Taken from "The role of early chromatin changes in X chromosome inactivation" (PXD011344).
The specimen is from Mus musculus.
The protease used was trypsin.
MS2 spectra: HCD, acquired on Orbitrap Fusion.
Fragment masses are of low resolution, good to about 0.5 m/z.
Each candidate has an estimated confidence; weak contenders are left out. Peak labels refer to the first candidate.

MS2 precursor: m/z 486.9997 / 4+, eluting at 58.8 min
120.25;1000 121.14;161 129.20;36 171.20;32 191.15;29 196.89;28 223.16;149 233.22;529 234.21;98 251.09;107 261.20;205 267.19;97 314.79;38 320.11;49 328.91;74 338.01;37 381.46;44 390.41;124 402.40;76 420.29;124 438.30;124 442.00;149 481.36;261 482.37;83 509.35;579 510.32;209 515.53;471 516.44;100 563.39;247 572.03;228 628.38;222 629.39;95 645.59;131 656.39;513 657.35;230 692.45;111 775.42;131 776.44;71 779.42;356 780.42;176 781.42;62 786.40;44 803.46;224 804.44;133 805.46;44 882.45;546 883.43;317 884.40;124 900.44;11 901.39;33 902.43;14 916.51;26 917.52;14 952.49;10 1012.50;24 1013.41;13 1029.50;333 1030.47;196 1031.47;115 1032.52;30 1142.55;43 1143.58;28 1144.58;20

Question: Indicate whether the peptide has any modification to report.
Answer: No modification to report.

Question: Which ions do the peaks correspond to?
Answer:
120.25  immonium F
509.35  b5
882.45  y7
656.39  b6
515.53  y8++
779.42  y6
1029.50  y8
883.43  y7 isotope
481.36  a5
563.39  y4
657.35  b6 isotope
572.03  y9++
803.46  b7
628.38  a6
510.32  b5 isotope
1030.47  y8 isotope
780.42  y6 isotope
442.00  y7++
804.44  b7 isotope
645.59  y10++
775.42  a7
390.41  y6++
420.29  b4-H2O
438.30  b4
692.45  y5
402.40  b7++
328.91  b6++
786.40  b7-NH3
1142.55  y9
1143.58  y9 isotope
916.51  b8
1012.50  y8-NH3
917.52  b8 isotope
1013.41  y8-NH3 isotope

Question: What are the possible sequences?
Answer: RPPSAFFLFCSEYRPK [99%]

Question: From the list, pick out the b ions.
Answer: b4, b5, b6, b7 and b8.

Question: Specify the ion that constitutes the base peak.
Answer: That's immonium F at m/z 120.25, in other words the immonium ion of phenylalanine.

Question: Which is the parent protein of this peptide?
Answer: High mobility group protein B1 (Hmgb1, P63158), residues 97 to 112.